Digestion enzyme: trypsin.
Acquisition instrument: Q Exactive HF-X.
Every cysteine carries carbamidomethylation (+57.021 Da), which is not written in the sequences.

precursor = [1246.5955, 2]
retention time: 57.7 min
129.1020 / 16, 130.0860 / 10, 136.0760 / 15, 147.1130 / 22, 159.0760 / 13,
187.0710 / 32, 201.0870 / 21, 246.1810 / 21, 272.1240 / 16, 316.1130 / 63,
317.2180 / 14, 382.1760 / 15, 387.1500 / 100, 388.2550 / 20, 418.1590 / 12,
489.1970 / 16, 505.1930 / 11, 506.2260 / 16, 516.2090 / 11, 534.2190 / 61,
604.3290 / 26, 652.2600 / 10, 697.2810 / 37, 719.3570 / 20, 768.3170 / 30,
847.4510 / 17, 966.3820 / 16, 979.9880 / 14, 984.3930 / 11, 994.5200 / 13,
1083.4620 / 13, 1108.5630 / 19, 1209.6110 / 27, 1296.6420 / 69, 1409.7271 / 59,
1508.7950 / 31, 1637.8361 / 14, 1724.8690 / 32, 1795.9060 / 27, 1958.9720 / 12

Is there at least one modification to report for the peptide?
No modification to report.

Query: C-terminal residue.
The residue is lysine (K).

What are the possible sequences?
DAEAFYASEVLSTNFKDSEAAVK - secure, 99%

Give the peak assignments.
y1-H2O (129.1020), y1-NH3 (130.0860), immonium Y (136.0760), y1 (147.1130), a2 (159.0760), b2 (187.0710), internal-AE (201.0870), y2 (246.1810), internal-AEA (272.1240), b3 (316.1130), y3 (317.2180), internal-AFY (382.1760), b4 (387.1500), y4 (388.2550), a5 (506.2260), b5-H2O (516.2090), b5 (534.2190), y6 (604.3290), b6 (697.2810), y7 (719.3570), b7 (768.3170), y8 (847.4510), b9-H2O (966.3820), y18++ (979.9880), b9 (984.3930), y9 (994.5200), b10 (1083.4620), y10 (1108.5630), y11 (1209.6110), y12 (1296.6420), y13 (1409.7271), y14 (1508.7950), y15 (1637.8361), y16 (1724.8690), y17 (1795.9060), y18 (1958.9720)